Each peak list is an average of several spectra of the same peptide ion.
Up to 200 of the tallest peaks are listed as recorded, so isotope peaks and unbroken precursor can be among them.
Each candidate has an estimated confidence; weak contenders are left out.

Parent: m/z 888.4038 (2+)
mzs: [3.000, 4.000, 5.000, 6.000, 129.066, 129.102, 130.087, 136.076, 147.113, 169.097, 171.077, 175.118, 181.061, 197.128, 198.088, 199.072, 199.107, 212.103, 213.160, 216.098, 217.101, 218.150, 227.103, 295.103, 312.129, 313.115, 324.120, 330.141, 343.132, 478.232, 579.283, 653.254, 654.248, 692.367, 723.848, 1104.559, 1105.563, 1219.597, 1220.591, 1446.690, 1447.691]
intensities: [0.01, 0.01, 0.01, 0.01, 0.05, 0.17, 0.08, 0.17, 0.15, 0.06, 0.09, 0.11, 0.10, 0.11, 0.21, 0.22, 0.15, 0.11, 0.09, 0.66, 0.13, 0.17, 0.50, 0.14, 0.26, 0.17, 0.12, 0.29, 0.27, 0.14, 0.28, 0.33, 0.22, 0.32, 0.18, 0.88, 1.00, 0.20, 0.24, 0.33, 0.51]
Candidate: QSN[Deamidated]PEDPESVLTEMAK
ID confidence: near certain, 99%
Chemical formula: C73H118N18O31S
Calculated mass: 1774.7931 Da
Source protein: Oxidoreductase UcpA (ucpA, P37440)
Fragment annotation: y1-H2O (129.102), y1-NH3 (130.087), y1 (147.113), b2-H2O (198.088), b2-NH3 (199.072), internal-PE-CO (199.107), internal-VL (213.160), b2 (216.098), b2+i (217.101), y2 (218.150), internal-PE (227.103), b3-H2O (313.115), y4 (478.232), y5 (579.283), y6 (692.367), y10 (1104.559), y10+i (1105.563), y11 (1219.597), y11+i (1220.591)

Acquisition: Organism: Escherichia coli. Fragmentation type: HCD.